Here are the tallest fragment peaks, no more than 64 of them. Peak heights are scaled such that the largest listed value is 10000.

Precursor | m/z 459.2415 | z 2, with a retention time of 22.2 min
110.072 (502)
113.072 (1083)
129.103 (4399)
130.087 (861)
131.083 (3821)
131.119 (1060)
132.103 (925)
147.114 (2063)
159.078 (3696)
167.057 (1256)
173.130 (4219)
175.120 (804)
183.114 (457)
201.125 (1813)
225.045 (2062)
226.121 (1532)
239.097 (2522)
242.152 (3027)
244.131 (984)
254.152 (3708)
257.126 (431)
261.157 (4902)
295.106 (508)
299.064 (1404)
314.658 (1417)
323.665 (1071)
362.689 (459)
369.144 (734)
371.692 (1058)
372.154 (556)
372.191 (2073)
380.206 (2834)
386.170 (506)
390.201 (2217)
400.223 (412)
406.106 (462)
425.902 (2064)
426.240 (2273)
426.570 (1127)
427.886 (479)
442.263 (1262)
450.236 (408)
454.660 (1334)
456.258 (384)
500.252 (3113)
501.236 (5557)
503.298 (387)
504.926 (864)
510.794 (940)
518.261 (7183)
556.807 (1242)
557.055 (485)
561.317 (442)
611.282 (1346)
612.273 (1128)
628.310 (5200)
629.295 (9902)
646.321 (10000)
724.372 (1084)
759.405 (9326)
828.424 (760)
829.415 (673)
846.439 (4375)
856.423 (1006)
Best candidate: ASLQQENK - very high, 99%
Molecular formula: C37H64N12O15
Explained intensity: 76%
Bonds covered: 7 of 7
Species: Homo sapiens
Stretches of unproven order: none
Explained peaks:
y1 +K: 147.114
y2 +N: 261.157
y3 +E: 390.201
y4 +Q: 518.261
y5 +Q: 646.321
y5^2: 323.665
y6 +L: 759.405
y6^2: 380.206
y7 +S: 846.439
b2 +AS: 159.078
b4 +LQ: 400.223
y1-H2O: 129.103
y1-NH3: 130.087
y2-NH3: 244.131
y3-H2O: 372.191
y4-H2O: 500.252
y4-NH3: 501.236
y5-H2O: 628.310
y5-NH3: 629.295
y5-H2O^2: 314.658
y6-NH3^2: 371.692
y7-H2O: 828.424
y7-NH3: 829.415
b3-H2O: 254.152
a2: 131.083
prec-H2O^2: 450.236
internal SL-CO: 173.130
internal SL-H2O: 183.114
internal SL: 201.125
internal LQ: 242.152
internal QQ: 257.126
internal QEN: 372.154
internal QQE: 386.170

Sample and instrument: Species of origin: Homo sapiens. Fragmentation mode: HCD.